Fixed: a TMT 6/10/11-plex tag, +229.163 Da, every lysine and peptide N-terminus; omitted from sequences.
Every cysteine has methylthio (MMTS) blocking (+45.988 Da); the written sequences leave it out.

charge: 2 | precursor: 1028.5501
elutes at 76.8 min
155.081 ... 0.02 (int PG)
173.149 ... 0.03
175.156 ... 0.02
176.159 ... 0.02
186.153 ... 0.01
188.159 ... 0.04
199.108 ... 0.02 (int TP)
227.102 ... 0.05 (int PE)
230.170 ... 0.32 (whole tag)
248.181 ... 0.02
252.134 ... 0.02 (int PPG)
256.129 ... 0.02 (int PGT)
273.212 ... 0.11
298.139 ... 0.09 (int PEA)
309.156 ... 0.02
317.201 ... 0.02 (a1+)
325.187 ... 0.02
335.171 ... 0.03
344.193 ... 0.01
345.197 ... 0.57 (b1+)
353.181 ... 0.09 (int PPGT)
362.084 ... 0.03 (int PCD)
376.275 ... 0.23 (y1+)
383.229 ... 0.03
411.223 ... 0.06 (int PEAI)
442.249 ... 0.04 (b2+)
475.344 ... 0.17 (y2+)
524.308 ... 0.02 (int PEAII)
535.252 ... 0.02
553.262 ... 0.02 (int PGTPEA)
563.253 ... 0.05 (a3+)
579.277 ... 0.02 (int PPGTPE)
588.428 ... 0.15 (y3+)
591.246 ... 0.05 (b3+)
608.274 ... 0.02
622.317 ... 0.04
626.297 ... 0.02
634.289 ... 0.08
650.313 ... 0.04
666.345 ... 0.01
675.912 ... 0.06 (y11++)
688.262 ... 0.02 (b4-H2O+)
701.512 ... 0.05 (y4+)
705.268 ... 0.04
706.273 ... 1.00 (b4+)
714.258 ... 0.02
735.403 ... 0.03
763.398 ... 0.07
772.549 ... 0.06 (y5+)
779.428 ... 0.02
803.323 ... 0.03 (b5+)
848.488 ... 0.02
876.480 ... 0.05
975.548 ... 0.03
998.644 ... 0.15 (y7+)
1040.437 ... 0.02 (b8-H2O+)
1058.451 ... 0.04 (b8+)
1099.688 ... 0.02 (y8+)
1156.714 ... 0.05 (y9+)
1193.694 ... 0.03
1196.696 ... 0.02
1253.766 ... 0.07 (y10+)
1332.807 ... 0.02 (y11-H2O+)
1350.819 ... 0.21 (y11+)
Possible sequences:
- DPCDPPGTPEAIIVK [0.99]
Elemental formula: C85[13C]8H152N18[15N]2O27S2 | Intensity explained: 81% | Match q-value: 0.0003

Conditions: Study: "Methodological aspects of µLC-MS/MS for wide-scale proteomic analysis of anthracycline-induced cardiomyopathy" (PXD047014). Sample source (organism): Oryctolagus cuniculus. Sample conditions: strain: New Zealand White; material: left ventricular myocardium; tmt channels: daunorubicin-treated and saline control, 3 animals each. enzyme=trypsin. Spectra were recorded on Q Exactive using HCD fragmentation.